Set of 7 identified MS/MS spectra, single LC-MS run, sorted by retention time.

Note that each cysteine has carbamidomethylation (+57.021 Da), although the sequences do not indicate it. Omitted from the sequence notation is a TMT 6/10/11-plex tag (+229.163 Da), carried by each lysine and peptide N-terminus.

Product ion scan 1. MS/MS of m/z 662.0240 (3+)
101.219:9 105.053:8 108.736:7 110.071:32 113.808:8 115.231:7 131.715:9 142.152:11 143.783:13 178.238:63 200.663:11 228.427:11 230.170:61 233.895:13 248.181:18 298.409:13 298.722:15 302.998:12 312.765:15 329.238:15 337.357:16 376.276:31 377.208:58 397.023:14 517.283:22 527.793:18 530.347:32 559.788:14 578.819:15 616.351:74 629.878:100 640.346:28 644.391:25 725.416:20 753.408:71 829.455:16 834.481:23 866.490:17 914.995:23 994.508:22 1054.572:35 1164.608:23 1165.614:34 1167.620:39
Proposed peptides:
  GETVHIPTM[+15.9949]ENGPK	very high
Identified fragments: imm. H = 110.071, cleaved tag = 230.170, y(1) = 376.276, b(5)^2 = 377.208, b(3) = 517.283, y(8)-CH4SO^2 = 527.793, y(3) = 530.347, y(8)^2 = 559.788, b(4) = 616.351, y(4) = 644.391, a(5) = 725.416, b(5) = 753.408, b(6) = 866.490, y(8)-CH4SO = 1054.572

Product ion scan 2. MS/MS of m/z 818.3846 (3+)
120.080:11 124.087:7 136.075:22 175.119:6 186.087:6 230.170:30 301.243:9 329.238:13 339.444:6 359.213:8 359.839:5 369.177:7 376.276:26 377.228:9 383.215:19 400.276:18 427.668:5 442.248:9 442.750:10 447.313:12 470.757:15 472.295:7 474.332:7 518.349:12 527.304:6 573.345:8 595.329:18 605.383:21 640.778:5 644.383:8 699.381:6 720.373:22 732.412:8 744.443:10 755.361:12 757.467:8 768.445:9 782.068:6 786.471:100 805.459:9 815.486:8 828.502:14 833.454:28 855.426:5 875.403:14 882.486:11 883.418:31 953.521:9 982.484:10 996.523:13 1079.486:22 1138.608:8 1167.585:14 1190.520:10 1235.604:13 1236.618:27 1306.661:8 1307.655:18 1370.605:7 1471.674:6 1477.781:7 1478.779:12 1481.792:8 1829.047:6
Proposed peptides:
  TYTCQVTYQGFTFEDHAR	very high
Identified fragments: imm. F = 120.080, imm. Y = 136.075, y(1) = 175.119, cleaved tag = 230.170, y(3) = 383.215, b(3) = 595.329, b(4) = 755.361, a(5) = 855.426, y(7) = 875.403, b(5) = 883.418, b(6) = 982.484, y(9) = 1079.486, y(10)-NH3 = 1190.520, y(11) = 1370.605, y(12) = 1471.674
Probable second peptide in the scan: EITALAPSTM[+15.9949]K/2 at m/z 818.47, with y(1) = 376.276, b(2) = 472.295, b(3) = 573.345, b(4) = 644.383, b(5) = 757.467, b(6) = 828.502

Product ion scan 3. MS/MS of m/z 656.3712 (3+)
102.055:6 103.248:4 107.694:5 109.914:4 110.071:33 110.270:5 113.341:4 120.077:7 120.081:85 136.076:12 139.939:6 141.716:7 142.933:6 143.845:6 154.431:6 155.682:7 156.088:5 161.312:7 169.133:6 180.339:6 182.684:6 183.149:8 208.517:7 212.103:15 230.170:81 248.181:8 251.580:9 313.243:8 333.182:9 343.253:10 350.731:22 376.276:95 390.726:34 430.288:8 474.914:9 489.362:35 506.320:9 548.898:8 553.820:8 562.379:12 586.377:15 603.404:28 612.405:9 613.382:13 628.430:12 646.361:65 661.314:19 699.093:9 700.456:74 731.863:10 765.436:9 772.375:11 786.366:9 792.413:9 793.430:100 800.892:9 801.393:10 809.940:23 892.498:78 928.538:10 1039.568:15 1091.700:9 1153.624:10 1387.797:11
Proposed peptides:
  LSSEFVFNNPNIK	very high
Identified fragments: imm. E = 102.055, imm. F = 120.081, internal-NP = 212.103, cleaved tag = 230.170, b(1) = 343.253, y(4)^2 = 350.731, y(1) = 376.276, b(2) = 430.288, y(2) = 489.362, y(3)-NH3 = 586.377, y(3) = 603.404, b(4) = 646.361, y(4) = 700.456, a(5) = 765.436, b(5) = 793.430, b(6) = 892.498, y(6) = 928.538, b(7) = 1039.568

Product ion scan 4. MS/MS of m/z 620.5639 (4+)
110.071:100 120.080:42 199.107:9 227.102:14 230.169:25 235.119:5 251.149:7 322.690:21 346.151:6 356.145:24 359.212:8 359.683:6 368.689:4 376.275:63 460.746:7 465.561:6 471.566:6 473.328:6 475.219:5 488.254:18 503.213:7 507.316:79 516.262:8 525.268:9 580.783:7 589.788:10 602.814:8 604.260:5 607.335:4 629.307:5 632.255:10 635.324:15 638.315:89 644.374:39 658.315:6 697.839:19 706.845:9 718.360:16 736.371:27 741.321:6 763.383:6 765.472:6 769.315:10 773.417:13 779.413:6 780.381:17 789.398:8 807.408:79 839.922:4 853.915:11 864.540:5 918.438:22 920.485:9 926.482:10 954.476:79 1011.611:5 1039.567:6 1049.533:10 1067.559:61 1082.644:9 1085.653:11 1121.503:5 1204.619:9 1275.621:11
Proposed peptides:
  EEFTAFLHPEEFEHMK	very high
Identified fragments: imm. H = 110.071, imm. F = 120.080, internal-PE-CO = 199.107, internal-PE = 227.102, cleaved tag = 230.169, internal-HP = 235.119, internal-LH = 251.149, y(3)^2 = 322.690, internal-PEE = 356.145, b(1) = 359.212, y(1) = 376.275, y(5)^2 = 460.746, y(9)^3 = 471.566, b(2) = 488.254, internal-PEEF = 503.213, y(2) = 507.316, y(6)-H2O^2 = 516.262, y(6)^2 = 525.268, y(7)-H2O^2 = 580.783, y(7)^2 = 589.788, b(8)^2 = 602.814, y(8)-H2O^2 = 629.307, internal-PEEFE = 632.255, b(3) = 635.324, y(8)^2 = 638.315, y(3) = 644.374, b(14)^3 = 658.315, y(9)-H2O^2 = 697.839, y(9)^2 = 706.845, b(4)-H2O = 718.360, b(4) = 736.371, y(10)^2 = 763.383, internal-PEEFEH = 769.315, y(4) = 773.417, a(5) = 779.413, b(11)^2 = 780.381, b(5)-H2O = 789.398, b(5) = 807.408, b(12)^2 = 853.915, b(13)^2 = 918.438, y(5) = 920.485, a(6) = 926.482, b(6) = 954.476, a(7) = 1039.567, y(6) = 1049.533, b(7) = 1067.559, b(8) = 1204.619, y(8) = 1275.621

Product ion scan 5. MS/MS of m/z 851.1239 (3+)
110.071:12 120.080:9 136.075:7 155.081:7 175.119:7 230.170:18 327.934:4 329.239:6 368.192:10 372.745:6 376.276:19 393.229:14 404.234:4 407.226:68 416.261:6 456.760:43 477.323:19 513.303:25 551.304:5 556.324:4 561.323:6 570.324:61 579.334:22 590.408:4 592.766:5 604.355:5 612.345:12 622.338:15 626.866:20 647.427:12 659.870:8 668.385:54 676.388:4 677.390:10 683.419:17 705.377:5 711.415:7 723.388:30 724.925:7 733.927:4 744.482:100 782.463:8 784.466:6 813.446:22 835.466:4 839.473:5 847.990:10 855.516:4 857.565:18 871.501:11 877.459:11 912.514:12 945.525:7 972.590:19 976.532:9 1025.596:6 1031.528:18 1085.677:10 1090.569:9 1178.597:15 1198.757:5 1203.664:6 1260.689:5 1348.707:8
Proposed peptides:
  SSFATPGVNIGLFCSTPAVALGR	very high
Identified fragments: imm. F = 120.080, y(1) = 175.119, cleaved tag = 230.170, internal-PGVN = 368.192, b(2) = 404.234, y(4) = 416.261, b(3) = 551.304, b(4) = 622.338, y(7) = 683.419, b(5)-H2O = 705.377, b(5) = 723.388, y(8) = 784.466, y(9) = 871.501, b(7) = 877.459, b(8) = 976.532, y(10) = 1031.528, b(9) = 1090.569, y(11) = 1178.597, b(10) = 1203.664, b(11) = 1260.689, y(13) = 1348.707

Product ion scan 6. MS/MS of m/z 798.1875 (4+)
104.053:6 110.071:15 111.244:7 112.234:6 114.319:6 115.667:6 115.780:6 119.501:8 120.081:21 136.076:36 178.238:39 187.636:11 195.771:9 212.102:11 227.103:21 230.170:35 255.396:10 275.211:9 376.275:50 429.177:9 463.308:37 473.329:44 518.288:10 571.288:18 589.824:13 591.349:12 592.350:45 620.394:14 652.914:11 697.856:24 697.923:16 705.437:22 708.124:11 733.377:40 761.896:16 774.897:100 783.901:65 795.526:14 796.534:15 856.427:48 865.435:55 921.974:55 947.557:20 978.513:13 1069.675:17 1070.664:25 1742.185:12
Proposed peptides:
  EAVVHGLNESEATYLITSVELLESK	very high
Identified fragments: imm. H = 110.071, imm. Y = 136.076, cleaved tag = 230.170, y(1) = 376.275, y(2) = 463.308, b(9)^2 = 589.824, y(3) = 592.350, b(11)^2 = 697.856, y(4) = 705.437, b(12)^2 = 733.377, b(13)-H2O^2 = 774.897, b(13)^2 = 783.901, b(14)-H2O^2 = 856.427, b(14)^2 = 865.435, b(15)^2 = 921.974, y(6) = 947.557, b(16)^2 = 978.513

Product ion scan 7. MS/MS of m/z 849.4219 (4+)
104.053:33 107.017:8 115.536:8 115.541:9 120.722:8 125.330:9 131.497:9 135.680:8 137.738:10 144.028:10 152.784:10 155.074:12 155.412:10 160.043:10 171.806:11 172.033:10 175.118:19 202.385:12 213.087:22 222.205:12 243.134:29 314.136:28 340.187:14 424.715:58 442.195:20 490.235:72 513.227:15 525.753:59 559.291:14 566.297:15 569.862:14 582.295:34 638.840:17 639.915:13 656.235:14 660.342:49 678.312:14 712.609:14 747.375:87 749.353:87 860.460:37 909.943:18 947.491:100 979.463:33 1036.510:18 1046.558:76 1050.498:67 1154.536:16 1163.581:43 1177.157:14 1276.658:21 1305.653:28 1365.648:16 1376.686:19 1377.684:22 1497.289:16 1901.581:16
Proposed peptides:
  MGMEAVMALLEATPDTQACVVSLSGNQSVR	high
Identified fragments: imm. M = 104.053, y(1) = 175.118, internal-PD = 213.087, internal-LE = 243.134, internal-TPD = 314.136, internal-PDTQ = 442.195, internal-PDTQA = 513.227, y(6) = 660.342, b(4) = 678.312, y(7) = 747.375, b(5) = 749.353, y(8) = 860.460, y(9) = 947.491, b(7) = 979.463, y(10) = 1046.558, b(8) = 1050.498, b(9) = 1163.581, b(10) = 1276.658, y(12) = 1305.653, y(13) = 1376.686, y(13) iso1 = 1377.684

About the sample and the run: The analysed material came from Felis catus. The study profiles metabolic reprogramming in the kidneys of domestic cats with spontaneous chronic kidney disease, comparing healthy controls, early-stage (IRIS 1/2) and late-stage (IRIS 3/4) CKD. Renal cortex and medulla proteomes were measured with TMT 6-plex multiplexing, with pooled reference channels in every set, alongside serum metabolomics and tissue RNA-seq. Proteolysis was carried out with trypsin. Source instrument: Orbitrap Fusion Lumos.